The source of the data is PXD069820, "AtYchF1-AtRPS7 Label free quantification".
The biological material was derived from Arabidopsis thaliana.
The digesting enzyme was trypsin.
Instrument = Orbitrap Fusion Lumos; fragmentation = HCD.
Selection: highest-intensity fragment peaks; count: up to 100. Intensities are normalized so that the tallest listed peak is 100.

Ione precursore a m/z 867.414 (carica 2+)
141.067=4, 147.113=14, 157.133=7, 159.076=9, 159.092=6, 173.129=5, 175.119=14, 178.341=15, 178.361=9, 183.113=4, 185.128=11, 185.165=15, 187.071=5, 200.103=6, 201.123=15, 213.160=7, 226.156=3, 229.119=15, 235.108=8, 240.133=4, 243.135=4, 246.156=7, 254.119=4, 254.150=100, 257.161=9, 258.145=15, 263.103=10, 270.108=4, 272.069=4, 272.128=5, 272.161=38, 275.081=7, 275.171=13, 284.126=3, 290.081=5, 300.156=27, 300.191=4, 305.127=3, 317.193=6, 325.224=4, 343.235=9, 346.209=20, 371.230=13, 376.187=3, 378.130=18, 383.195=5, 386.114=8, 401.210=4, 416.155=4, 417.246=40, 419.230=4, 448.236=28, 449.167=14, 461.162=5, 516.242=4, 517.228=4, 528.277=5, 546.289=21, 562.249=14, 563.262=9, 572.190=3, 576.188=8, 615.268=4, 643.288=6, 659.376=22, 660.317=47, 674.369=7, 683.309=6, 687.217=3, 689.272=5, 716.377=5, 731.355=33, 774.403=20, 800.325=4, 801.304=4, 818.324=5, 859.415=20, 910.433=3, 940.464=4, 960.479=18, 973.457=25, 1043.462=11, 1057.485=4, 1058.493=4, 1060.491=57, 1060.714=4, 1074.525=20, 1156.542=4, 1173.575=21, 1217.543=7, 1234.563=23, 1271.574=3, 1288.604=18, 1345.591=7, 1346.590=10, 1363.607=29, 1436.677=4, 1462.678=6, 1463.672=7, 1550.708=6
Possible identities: {"ASLVEC[+57.0215]NWDLEAAQK": "99%"}
Mods: carbamidomethylation on C6
Chemical formula: C74H116N20O26S
Share of listed intensity explained: 44%
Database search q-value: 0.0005
Organism: Arabidopsis thaliana
Neutral mass: 1732.813 Da
Order taken from the database: A1-S2
Peak identities: {"147.113": "y1", "275.171": "y2", "346.209": "y3", "417.246": "y4", "546.289": "y5", "659.376": "y6", "774.403": "y7", "960.479": "y8", "1074.525": "y9", "1234.563": "y10", "1363.607": "y11", "1462.678": "y12", "159.076": "b2", "272.161": "b3", "371.230": "b4", "257.161": "y2-H2O", "258.145": "y2-NH3", "528.277": "y5-H2O", "1057.485": "y9-NH3", "1217.543": "y10-NH3", "1345.591": "y11-H2O", "1346.590": "y11-NH3", "141.067": "b2-H2O", "254.150": "b3-H2O", "343.235": "a4", "300.191": "int(SLV)", "416.155": "int(NWD)", "461.162": "int(C[+57.0215]NW)", "576.188": "int(C[+57.0215]NWD)", "159.092": "immonium W", "1058.493": "y9-NH3+i", "1463.672": "y12+i"}